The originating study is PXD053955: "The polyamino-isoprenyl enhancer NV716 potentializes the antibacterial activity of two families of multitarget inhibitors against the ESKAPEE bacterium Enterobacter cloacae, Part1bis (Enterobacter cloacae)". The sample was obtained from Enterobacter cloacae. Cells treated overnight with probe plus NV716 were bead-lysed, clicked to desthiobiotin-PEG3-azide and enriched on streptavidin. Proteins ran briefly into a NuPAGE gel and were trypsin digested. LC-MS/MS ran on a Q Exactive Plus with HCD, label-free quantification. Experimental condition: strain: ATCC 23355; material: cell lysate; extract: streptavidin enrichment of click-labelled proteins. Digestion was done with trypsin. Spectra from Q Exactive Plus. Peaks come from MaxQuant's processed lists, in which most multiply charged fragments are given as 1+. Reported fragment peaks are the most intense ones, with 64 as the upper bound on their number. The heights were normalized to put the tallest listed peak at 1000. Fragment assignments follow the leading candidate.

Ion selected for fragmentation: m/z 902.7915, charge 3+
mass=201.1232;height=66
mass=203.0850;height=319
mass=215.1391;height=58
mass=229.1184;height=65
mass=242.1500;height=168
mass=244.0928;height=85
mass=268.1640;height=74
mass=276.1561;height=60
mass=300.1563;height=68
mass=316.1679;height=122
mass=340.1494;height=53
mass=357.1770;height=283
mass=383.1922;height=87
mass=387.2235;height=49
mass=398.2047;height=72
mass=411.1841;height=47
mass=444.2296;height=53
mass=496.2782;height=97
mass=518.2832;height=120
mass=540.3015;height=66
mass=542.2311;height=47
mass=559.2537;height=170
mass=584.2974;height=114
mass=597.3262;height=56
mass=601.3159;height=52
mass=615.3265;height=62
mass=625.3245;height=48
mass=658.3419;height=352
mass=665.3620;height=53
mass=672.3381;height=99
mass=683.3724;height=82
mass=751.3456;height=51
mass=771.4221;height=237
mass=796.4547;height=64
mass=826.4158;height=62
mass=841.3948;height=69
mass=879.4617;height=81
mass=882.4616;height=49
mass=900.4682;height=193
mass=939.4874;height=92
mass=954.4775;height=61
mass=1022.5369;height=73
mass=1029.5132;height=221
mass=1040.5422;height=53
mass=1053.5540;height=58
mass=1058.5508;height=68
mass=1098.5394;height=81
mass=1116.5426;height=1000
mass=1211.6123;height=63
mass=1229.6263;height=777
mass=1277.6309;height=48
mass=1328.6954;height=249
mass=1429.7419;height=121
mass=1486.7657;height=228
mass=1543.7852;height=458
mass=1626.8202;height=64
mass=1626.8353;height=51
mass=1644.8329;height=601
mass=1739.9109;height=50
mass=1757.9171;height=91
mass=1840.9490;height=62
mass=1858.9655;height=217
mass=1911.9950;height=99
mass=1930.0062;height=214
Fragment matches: -
Likeliest peptide: no confident match
Measured neutral mass: 2705.353 Da